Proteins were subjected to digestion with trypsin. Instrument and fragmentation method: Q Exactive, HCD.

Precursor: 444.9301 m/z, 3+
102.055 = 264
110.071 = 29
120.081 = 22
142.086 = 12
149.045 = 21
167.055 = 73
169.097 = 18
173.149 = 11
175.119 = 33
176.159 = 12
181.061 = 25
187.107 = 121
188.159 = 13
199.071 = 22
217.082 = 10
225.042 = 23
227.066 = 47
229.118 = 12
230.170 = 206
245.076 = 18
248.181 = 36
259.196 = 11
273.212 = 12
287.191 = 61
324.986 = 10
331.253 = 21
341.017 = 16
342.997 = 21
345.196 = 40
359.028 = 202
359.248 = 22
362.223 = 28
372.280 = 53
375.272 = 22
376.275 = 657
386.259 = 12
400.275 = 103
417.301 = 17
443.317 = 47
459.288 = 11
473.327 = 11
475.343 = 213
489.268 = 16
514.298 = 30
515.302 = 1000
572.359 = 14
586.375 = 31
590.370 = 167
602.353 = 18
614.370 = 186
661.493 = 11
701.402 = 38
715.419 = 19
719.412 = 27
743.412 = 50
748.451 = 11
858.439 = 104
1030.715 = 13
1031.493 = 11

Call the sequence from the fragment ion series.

The precursor m/z of 444.9301 at charge 3+ translates to a neutral mass of 1331.768 Da.

y ladder, starting at 19.018 for water plus a proton, read from the C-terminus:
y1 376.275: +357.257 = K(+229.16)
y2 475.343: +99.068 = V
y3 590.370: +115.027 = D
y4 719.412: +129.042 = E
What remains between the final y ion and the whole peptide (MH+)? 613.36 = residues left unassigned

Starting from a proton (1.007), the b series reads from the N-terminus:
b1 287.191: +286.184 = G with the terminal +229.16
b2 400.275: +113.084 = L/I
b3 515.302: +115.027 = D
b4 614.370: +99.068 = V
b5 743.412: +129.042 = E
b6 858.439: +115.027 = D
From the end of the b ladder to the whole peptide (MH+, less water): 456.33 = a gap (could be K(+229.16) + V, in either order)

The matched sequence, (+229.16)-GLDVEDVK(+229.16), has a theoretical mass of 1331.770 Da. The steps do not tell L from I, so the letters chosen there are not shown by the ladders.

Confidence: near certain
Interpreted peaks: 102.055 imm E; 217.082 ED-28 internal; 227.066 ED-18 internal; 229.118 LD internal; 230.170 tag ion; 245.076 ED internal; 259.196 a1; 287.191 b1; 359.248 y1-17; 372.280 a2; 376.275 y1; 400.275 b2; 475.343 y2; 515.302 b3; 572.359 y3-18; 586.375 a4; 590.370 y3; 614.370 b4; 701.402 y4-18; 715.419 a5; 719.412 y4; 743.412 b5; 858.439 b6